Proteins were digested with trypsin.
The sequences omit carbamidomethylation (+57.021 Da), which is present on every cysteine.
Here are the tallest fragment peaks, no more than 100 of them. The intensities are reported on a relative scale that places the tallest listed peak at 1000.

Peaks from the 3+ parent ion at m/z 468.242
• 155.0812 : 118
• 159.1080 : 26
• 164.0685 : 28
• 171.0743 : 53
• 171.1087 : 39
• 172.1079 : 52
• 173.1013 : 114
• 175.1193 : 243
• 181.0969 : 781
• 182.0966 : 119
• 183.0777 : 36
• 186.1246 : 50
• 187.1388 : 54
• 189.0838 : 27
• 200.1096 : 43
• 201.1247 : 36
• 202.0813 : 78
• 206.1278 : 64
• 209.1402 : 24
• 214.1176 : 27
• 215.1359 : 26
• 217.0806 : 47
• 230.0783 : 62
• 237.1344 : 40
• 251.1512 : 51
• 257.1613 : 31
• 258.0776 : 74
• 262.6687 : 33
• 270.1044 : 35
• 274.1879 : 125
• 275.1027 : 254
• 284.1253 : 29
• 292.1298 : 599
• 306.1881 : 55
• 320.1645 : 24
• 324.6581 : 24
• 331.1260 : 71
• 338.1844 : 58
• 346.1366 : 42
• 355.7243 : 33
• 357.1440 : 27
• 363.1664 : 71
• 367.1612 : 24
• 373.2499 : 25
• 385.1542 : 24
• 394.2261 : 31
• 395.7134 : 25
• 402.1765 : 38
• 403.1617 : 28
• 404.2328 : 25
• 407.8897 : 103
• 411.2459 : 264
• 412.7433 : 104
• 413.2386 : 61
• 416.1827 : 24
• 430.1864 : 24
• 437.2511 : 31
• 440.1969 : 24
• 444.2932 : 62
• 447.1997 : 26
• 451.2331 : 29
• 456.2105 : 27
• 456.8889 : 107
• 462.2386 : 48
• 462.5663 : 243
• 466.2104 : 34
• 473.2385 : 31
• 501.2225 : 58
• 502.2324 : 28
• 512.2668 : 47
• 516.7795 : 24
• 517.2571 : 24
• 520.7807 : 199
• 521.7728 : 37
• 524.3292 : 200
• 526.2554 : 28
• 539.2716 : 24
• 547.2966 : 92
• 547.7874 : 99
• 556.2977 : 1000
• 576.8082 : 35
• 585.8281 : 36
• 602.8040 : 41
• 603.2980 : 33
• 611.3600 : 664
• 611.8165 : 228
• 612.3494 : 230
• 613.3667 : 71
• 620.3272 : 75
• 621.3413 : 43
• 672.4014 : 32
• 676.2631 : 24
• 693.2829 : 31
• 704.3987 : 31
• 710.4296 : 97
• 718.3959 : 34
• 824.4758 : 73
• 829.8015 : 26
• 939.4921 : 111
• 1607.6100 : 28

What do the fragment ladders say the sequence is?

With m/z 468.242 and charge 3+, the precursor has a neutral mass of 1401.704 Da.

Beginning at water plus a proton (19.018), read the y ions from the C-terminus:
y1 175.1193: +156.1015 = R
y2 274.1879: +99.0686 = V
y3 411.2459: +137.0580 = H
y4 524.3292: +113.0833 = L/I
y5 611.3600: +87.0308 = S
y6 710.4296: +99.0696 = V
y7 824.4758: +114.0462 = N
y8 939.4921: +115.0163 = D
Whole peptide (MH+) minus the last y ion: 463.22 = an open gap

The b ladder begins at 1.007 (a proton) and is read from the N-terminus:
b2 292.1298: +291.1225 = a gap that fits Q + Y (order open)
b3 363.1664: +71.0366 = A
b? 693.2829: +330.1165 = an open gap

Across the two ladders, b 363.1664 to the complement of y 939.4921: 101.06 = T

Combined: <291.1225>ATDNVSLHVR. These steps give only the mass of each gap. Leu and Ile weigh the same, so both are written L.

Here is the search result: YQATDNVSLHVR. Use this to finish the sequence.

- YQ: calculated 291.122, observed 291.1225
Total: 1401.700 Da calculated, 1401.704 Da from the precursor.

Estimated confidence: 0.99
Assigned peaks:
175.12 → y_1+
186.12 → int NV-CO
201.12 → int SL
202.08 → int DN-CO
206.13 → y_3++
209.14 → int HV-CO
214.12 → int NV
217.08 → int TD
230.08 → int DN
237.13 → int HV
251.15 → int LH
257.16 → y_2-NH3+
262.67 → y_4++
274.19 → y_2+
275.10 → b_2-NH3+
292.13 → b_2+
306.19 → y_5++
331.13 → int TDN
338.18 → int SLH
346.14 → b_3-NH3+
355.72 → y_6++
363.17 → b_3+
394.23 → y_3-NH3+
404.23 → y_7-NH3++
411.25 → y_3+
412.74 → y_7++
437.25 → int VSLH
462.24 → parent-H2O+++
462.57 → parent-NH3+++
512.27 → y_9-NH3++
520.78 → y_9++
524.33 → y_4+
547.30 → y_10-H2O++
547.79 → y_10-NH3++
556.30 → y_10++
611.36 → y_5+
611.82 → y_11-NH3++
620.33 → y_11++
676.26 → b_6-NH3+
693.28 → b_6+
710.43 → y_6+
824.48 → y_7+
939.49 → y_8+